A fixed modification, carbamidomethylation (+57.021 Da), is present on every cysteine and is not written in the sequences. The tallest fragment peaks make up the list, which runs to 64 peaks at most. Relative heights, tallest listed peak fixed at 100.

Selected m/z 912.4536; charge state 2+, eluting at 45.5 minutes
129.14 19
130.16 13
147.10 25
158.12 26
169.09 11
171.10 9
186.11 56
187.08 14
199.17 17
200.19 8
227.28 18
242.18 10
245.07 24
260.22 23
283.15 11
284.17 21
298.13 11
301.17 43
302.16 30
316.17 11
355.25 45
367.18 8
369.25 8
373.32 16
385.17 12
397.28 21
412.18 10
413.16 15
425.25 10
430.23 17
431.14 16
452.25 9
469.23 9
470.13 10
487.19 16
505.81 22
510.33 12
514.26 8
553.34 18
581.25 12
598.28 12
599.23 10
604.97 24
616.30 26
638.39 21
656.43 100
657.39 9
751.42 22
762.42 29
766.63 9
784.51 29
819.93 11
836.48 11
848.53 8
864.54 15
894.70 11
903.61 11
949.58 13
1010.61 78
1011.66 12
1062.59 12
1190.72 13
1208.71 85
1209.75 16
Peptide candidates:
  NADEGEPTPEKPGEILK - firm, 99%
Modifications: none
Calculated monoisotopic mass: 1822.8949 Da
Matched intensity: 69%
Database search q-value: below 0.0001
Stretches of unproven order: N1-A2, P7-T8, P9-E10, P12-E14
Ions assigned: 656.43 = y6 | 1208.71 = y11 | 1010.61 = y9 | 186.11 = b2 | 355.25 = y3-H2O | 301.17 = b3 | 762.42 = y14²⁺ | 784.51 = y7 | 158.12 = a2 | 616.30 = b6 | 147.10 = y1 | 604.97 = y11²⁺ | 260.22 = y2 | 505.81 = y9²⁺ | 638.39 = y6-H2O | 284.17 = b3-NH3 | 129.14 = y1-H2O | 430.23 = b4 | 487.19 = b5 | 373.32 = y3 | 1209.75 = y11 M+1 | 413.16 = b4-NH3 | 1190.72 = y11-H2O | 1011.66 = y9 M+1 | 598.28 = b6-H2O | 169.09 = b2-NH3 | 903.61 = precursor-H2O²⁺ | 819.93 = y15²⁺ | 283.15 = b3-H2O | 412.18 = b4-H2O | 242.18 = y2-H2O | 470.13 = b5-NH3 | 657.39 = y6 M+1 | 469.23 = b5-H2O

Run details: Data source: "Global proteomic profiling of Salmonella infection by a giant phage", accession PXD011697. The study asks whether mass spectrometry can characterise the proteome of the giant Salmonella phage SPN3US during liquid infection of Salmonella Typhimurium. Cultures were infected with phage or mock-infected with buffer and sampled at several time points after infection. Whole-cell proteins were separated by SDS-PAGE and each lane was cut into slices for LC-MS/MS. The peptides come from proteins digested with trypsin. Source instrument: Orbitrap Fusion Lumos. Fragments were measured at unit resolution, so match them within 0.5 m/z.